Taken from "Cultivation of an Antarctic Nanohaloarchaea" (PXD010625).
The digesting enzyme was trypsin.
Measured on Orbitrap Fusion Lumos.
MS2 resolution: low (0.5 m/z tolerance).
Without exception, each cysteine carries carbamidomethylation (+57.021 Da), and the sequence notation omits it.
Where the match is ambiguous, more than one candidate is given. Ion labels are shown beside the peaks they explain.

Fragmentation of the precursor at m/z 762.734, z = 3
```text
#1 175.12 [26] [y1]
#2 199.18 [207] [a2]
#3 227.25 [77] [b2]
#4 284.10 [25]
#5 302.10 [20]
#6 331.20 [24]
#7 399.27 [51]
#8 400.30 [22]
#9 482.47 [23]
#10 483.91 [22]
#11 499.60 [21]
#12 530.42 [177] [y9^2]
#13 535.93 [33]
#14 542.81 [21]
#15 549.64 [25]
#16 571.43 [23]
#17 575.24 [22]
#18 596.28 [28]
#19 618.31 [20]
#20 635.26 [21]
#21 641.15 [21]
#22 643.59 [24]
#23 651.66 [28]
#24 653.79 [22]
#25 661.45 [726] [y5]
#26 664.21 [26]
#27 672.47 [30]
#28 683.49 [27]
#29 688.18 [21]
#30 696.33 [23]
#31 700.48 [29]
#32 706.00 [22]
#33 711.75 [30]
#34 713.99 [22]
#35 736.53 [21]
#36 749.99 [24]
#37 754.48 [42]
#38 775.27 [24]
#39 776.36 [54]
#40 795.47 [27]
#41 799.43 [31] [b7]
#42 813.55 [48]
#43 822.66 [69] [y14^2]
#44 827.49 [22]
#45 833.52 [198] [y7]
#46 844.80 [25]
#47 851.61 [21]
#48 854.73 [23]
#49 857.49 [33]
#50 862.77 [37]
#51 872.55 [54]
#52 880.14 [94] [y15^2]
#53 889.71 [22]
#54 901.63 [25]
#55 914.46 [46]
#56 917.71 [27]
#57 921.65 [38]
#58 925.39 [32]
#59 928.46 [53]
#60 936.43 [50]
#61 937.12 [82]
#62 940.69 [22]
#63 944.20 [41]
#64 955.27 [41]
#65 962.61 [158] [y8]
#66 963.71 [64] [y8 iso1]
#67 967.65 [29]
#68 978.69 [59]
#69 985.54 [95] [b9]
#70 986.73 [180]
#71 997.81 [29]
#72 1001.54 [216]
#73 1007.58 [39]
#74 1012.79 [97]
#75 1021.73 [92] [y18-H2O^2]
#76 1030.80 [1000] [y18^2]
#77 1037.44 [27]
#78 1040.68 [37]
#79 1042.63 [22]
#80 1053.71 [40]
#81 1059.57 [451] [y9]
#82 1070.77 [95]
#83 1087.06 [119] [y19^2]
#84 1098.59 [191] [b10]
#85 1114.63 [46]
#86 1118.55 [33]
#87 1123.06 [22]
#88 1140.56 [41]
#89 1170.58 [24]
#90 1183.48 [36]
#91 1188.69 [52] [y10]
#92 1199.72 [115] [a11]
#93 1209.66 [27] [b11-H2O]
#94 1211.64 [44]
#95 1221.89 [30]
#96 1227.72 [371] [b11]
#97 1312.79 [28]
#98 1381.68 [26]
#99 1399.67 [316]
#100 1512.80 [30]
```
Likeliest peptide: LLSTLDREGIEPEGDPYLLR [99%]
Modified residues: none
Chemical formula: C101H164N26O34
Calculated mass: 2285.1903 Da
Backbone bonds with an ion: 12 of 19
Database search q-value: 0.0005
Neutral mass: 2285.180 Da
Residues the ladder does not order: S3-L5, E8-G9, G14-D15, P16-L19